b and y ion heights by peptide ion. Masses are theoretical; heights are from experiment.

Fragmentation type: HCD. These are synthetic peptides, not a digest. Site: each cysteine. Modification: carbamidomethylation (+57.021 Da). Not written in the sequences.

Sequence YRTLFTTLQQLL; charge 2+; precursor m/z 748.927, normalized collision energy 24
[132.1019,130] = y(1)+
[245.1860,420] = y(2)+
[320.1717,40] = b(2)+
[373.2445,160] = y(3)+
[421.2194,30] = b(3)+
[442.2372,40] = b(7)++
[498.7793,130] = b(8)++
[501.3031,90] = y(4)+
[534.3035,100] = b(4)+
[562.8086,340] = b(9)++
[626.8379,1000] = b(10)++
[681.3719,320] = b(5)+
[683.3799,580] = b(11)++
[715.4349,30] = y(6)+
[782.4196,210] = b(6)+
[883.4672,260] = b(7)+
[996.5513,570] = b(8)+
[1124.6099,570] = b(9)+
[1252.6685,660] = b(10)+
[1365.7526,50] = b(11)+

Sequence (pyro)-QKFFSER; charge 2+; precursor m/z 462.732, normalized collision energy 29
[175.1190,150] = y(1)+
[240.1343,670] = b(2)+
[304.1616,130] = y(2)+
[343.1689,30] = y(5)++
[387.2027,440] = b(3)+
[391.1936,800] = y(3)+
[407.2163,30] = y(6)++
[534.2711,120] = b(4)+
[538.2620,890] = y(4)+
[621.3031,10] = b(5)+
[685.3304,1000] = y(5)+

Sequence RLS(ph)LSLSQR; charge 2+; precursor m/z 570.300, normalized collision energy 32
[175.1190,870] = y(1)+
[270.1924,640] = b(2)+
[303.1775,120] = y(2)+
[390.2096,220] = y(3)+
[503.2936,320] = y(4)+
[590.3256,680] = y(5)+
[637.3069,80] = b(5)+
[703.4097,1000] = y(6)+
[870.4081,190] = y(7)+
[965.4816,80] = b(8)+

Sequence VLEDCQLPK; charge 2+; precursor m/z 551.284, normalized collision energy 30
[147.1128,60] = y(1)+
[213.1598,330] = b(2)+
[244.1656,320] = y(2)+
[342.2024,20] = b(3)+
[357.2496,80] = y(3)+
[445.2078,20] = y(7)++
[457.2293,10] = b(4)+
[485.3082,30] = y(4)+
[501.7499,90] = y(8)++
[645.3389,130] = y(5)+
[745.3185,10] = b(6)+
[760.3658,320] = y(6)+
[858.4026,20] = b(7)+
[889.4084,1000] = y(7)+
[1002.4924,210] = y(8)+

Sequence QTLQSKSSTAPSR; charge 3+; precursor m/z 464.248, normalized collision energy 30
[175.1190,120] = y(1)+
[180.1055,240] = y(3)++
[230.1135,70] = b(2)+
[262.1510,40] = y(2)+
[343.1976,70] = b(3)+
[359.2037,1000] = y(3)+
[417.2274,40] = y(8)++
[430.2408,420] = y(4)+
[460.7434,200] = y(9)++
[516.7697,80] = b(10)++
[524.7727,140] = y(10)++
[531.2885,330] = y(5)+
[581.3148,260] = y(11)++
[618.3206,350] = y(6)+
[631.8386,120] = y(12)++
[705.3526,710] = y(7)+
[833.4476,30] = y(8)+
[920.4796,120] = y(9)+